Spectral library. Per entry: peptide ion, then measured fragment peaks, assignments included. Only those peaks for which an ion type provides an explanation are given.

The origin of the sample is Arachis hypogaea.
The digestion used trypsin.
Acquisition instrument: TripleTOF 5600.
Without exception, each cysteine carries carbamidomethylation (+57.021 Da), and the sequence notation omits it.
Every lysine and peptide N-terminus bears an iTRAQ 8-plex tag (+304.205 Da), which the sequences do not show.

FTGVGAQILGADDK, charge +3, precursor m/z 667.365
1078.623	0.12 <b8>
965.526	0.08 <b7>
922.506	0.19 <y6>
837.476	0.61 <b6>
809.426	0.93 <y5>
791.414	0.11 <y5-H2O>
766.439	0.22 <b5>
766.416	0.41 <y13-NH3 2+>
752.420	0.08 <y4>
709.424	0.13 <b4>
681.419	0.20 <a4>
681.365	0.31 <y3>
610.346	1.00 <b3>
592.341	0.10 <b3-H2O>
566.354	0.10 <y2>
553.327	0.22 <b2>
535.310	0.07 <b2-H2O>
452.276	0.40 <b1>
451.315	0.91 <y1>
424.280	0.22 <a1>
Reliability: 99%

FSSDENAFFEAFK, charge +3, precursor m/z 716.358
1202.584	0.35 <b8>
1092.609	0.11 <y6>
1055.495	0.36 <b7>
984.448	0.86 <b6>
956.458	0.19 <a6>
945.529	0.23 <y5>
870.421	0.25 <b5>
842.425	0.16 <a5>
741.380	0.46 <b4>
723.356	0.10 <b4-H2O>
669.420	0.58 <y3>
598.392	0.51 <y2>
539.310	0.36 <b2>
452.280	0.64 <b1>
451.312	1.00 <y1>
424.292	0.12 <a1>
Reliability: 99%

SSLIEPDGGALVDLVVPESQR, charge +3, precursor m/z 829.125
1231.651	0.38 <b10>
1160.612	0.16 <b9>
1141.618	0.17 <y10>
1046.547	0.12 <b7>
1042.536	0.38 <y9>
927.520	0.20 <y8>
834.480	1.00 <b5>
715.366	0.35 <y6>
705.430	0.30 <b4>
698.344	0.12 <y6-NH3>
616.307	0.90 <y5>
592.360	0.38 <b3>
574.343	0.30 <b3-H2O>
479.269	0.13 <b2>
461.260	0.10 <b2-H2O>
392.235	0.16 <b1>
390.203	0.16 <y3>
373.183	0.13 <y3-NH3>
328.186	0.15 <LVD internal>
270.105	0.14 <PDG internal>
175.120	0.38 <y1>
Reliability: 99%